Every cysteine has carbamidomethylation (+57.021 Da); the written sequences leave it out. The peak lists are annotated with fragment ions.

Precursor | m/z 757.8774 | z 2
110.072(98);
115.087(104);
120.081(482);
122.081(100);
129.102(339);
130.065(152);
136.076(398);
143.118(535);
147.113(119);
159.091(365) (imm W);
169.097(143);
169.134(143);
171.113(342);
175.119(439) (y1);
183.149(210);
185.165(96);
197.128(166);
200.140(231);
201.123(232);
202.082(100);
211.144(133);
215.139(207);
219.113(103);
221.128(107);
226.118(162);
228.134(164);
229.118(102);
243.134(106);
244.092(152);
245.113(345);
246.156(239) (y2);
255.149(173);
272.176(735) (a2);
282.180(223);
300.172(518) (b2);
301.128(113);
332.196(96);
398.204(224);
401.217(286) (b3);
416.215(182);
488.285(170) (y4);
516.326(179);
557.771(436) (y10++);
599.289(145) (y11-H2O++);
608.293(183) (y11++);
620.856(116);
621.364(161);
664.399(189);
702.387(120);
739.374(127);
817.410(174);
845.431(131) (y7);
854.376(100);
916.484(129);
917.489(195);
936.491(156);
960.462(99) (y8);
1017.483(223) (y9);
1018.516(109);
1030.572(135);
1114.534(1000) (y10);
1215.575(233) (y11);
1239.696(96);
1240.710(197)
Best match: WLTPGDELDLEAR
Confidence in the match: 99%
Mods: none; Theoretical neutral mass: 1513.7413 Da; Error: -0.7 ppm; Explained intensity: 37%; Cleavages seen: 8 of 12; Precursor neutral mass: 1513.740 Da; Stretches of unproven order: W1-L2, E7-D9, L10-E11

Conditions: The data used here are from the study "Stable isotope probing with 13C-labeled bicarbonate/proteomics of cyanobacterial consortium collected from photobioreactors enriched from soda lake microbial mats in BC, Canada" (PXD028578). organism=Phormidium sp. OSCR. Experimental condition: material: cell pellet; treatment: 13C-bicarbonate (2% 13C); setting: stirred photobioreactor, 16:8 h light:dark. The protease here was trypsin. Measured on Q Exactive (HCD).